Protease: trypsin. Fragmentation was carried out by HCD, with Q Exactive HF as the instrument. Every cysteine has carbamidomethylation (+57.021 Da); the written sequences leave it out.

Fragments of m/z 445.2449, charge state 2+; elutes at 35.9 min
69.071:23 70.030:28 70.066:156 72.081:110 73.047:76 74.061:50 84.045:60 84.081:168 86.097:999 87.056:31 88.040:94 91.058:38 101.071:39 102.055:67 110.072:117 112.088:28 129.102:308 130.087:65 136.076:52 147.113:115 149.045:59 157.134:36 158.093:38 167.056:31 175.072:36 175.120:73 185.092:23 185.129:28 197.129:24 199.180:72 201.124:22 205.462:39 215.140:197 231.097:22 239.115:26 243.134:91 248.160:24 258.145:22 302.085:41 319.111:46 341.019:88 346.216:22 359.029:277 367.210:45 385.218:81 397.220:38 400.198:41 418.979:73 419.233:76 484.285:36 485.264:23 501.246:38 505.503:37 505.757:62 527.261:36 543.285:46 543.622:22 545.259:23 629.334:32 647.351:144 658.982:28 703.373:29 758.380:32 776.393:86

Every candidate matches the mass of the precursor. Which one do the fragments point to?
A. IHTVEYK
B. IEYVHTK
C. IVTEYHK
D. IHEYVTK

B = IEYVHTK. Matched b and y ions stand at 2 for A, 7 for B, 2 for C and 3 for D.

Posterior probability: 0.99
Identified fragments:
ion	m/z
imm L/I	86.097
y1-H2O	129.102
a2	215.140
imm K-NH3	84.081
y5	647.351
imm H	110.072
y1	147.113
imm V	72.081
b2	243.134
y6	776.393
y3	385.218
imm E	102.055
y1-NH3	130.087
imm E-H2O	84.045
imm Y	136.076
imm T	74.061
y3-H2O	367.210
internal-YVH	400.198
internal-YVHT	501.246
y4	484.285
y6-H2O	758.380
y5-H2O	629.334
internal-HT	239.115
y2	248.160